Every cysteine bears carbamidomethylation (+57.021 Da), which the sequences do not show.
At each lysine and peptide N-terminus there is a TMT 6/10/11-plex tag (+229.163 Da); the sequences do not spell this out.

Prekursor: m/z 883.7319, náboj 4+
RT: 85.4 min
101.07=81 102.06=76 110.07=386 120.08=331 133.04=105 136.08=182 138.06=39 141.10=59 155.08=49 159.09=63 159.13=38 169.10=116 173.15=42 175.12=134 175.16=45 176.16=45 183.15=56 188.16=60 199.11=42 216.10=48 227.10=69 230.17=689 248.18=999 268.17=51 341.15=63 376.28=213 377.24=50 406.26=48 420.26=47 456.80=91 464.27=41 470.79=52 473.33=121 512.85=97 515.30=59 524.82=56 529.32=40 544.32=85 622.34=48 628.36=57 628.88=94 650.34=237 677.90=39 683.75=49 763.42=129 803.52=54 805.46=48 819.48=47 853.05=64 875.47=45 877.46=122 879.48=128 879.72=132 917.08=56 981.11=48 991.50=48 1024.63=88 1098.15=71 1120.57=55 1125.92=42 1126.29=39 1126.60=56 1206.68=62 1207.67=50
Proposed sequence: FSGELNNEGCFSQQVNTKIFQLKR
How sure: 0.99
Could also be: -
PTMs: only the fixed ones
Calculated monoisotopic mass: 3530.8913 Da
Mass error: +2.0 ppm
Explained intensity: 41%
Bonds covered: 14 of 23
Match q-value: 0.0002
Source protein: Alpha-2-macroglobulin (A2M, Q7SIH1)
Residues: 290-313
Taxon: Bos taurus
Observed mass: 3530.898 Da
Stretches of unproven order: G3-E4, G9-C10, N16-K23
Peak annotations:
101.07: Q immonium
102.06: E immonium
120.08: F immonium
133.04: C(cam) immonium
175.12: y1
230.17: tag ion
377.24: b1
464.27: b2
622.34: a4
650.34: b4
763.42: b5
803.52: y9++
853.05: y10++
877.46: b6
879.48: p-NH3++++
879.72: p-NH3++++ M+1
917.08: y11++
981.11: y12++
991.50: b7
1024.63: y13++
1098.15: y14++
1206.68: y16++

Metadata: Source organism: Bos taurus. The sample: material: serum. The digestion used trypsin. For these measurements the instrument was Q Exactive.